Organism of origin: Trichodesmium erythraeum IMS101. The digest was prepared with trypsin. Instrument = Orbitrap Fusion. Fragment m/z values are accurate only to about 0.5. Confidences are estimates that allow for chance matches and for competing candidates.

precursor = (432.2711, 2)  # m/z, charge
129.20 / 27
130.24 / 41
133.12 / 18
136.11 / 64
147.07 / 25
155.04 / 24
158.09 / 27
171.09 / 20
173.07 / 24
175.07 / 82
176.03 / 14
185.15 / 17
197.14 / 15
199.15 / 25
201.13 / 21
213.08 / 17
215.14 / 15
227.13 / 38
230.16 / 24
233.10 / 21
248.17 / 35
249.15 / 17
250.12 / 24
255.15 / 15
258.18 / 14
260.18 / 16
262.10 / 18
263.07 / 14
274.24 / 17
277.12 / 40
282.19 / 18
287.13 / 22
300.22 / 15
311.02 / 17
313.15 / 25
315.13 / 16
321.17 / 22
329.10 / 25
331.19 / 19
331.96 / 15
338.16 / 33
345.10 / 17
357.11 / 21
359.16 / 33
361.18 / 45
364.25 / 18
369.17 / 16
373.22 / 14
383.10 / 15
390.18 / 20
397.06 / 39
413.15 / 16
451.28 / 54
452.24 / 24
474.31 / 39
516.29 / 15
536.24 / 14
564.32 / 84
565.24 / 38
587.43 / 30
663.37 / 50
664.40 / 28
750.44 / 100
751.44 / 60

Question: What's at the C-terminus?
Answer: Residue: arginine (R).

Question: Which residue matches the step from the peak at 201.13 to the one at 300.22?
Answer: The observed gap, 99.09, agrees with the residue mass of valine (V), 99.07.

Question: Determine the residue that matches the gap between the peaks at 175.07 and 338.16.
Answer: Measured gap 163.09 versus residue mass 163.06: a match to tyrosine (Y).

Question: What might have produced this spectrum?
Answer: LSVIIYR, probability 0.99

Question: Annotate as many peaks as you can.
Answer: Y immonium 136.11, y1-17 158.09, a2 173.07, y1 175.07, b2 201.13, b3-18 282.19, b3 300.22, y2-17 321.17, y2 338.16, b4 413.15, y3 451.28, y4 564.32, y4 iso1 565.24, y5 663.37, y5 iso1 664.40, y6 750.44, y6 iso1 751.44